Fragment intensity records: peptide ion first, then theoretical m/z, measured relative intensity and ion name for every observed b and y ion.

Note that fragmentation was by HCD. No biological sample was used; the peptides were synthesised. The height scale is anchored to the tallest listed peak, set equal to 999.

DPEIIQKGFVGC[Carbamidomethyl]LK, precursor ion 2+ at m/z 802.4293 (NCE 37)
147.113 80 y1+
213.087 240 b2+
260.197 90 y2+
342.130 999 b3+
420.228 70 y3+
455.214 240 b4+
477.249 270 y4+
568.298 60 b5+
575.326 20 y10++
576.317 130 y5+
631.868 20 y11++
696.356 20 b6+
723.386 60 y6+
744.916 30 y13++
780.407 320 y7+
881.473 20 b8+
908.502 220 y8+
1028.541 10 b9+
1036.561 90 y9+
1149.645 160 y10+
1262.729 40 y11+
1391.771 20 y12+

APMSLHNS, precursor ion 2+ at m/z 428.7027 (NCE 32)
169.097 480 b2+
220.093 220 y2+
357.152 849 y3+
393.184 829 y7++
470.236 210 y4+
557.268 829 y5+
688.308 999 y6+
785.361 190 y7+

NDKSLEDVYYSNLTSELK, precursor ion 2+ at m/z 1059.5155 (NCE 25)
147.113 100 y1+
230.077 40 b2+
260.197 190 y2+
358.172 260 b3+
389.239 50 y3+
445.204 250 b4+
476.271 190 y4+
558.288 230 b5+
577.319 230 y5+
687.331 350 b6+
690.403 50 y6+
802.358 380 b7+
804.446 140 y7+
891.478 470 y8+
901.426 450 b8+
929.921 90 b16++
944.981 639 y16++
986.463 60 b17++
1002.494 120 y17++
1054.542 719 y9+
1064.490 310 b9+
1217.605 999 y10+
1227.553 230 b10+
1314.585 60 b11+
1316.673 420 y11+
1431.700 519 y12+
1541.712 40 b13+
1560.743 470 y13+
1673.827 270 y14+
1760.859 450 y15+

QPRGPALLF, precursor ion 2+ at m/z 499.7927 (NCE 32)
166.086 549 y1+
279.170 250 y2+
304.169 20 b6++
360.711 90 b7++
417.253 50 b8++
607.331 180 b6+
720.415 999 b7+
833.499 270 b8+
870.520 30 y8+

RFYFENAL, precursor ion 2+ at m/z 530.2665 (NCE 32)
132.102 340 y1+
203.139 160 y2+
304.177 70 b2+
307.658 10 b4++
317.182 10 y3+
372.179 30 b5++
429.201 10 b6++
464.719 110 b7++
467.240 420 b3+
614.309 629 b4+
743.351 769 b5+
857.394 999 b6+
928.431 250 b7+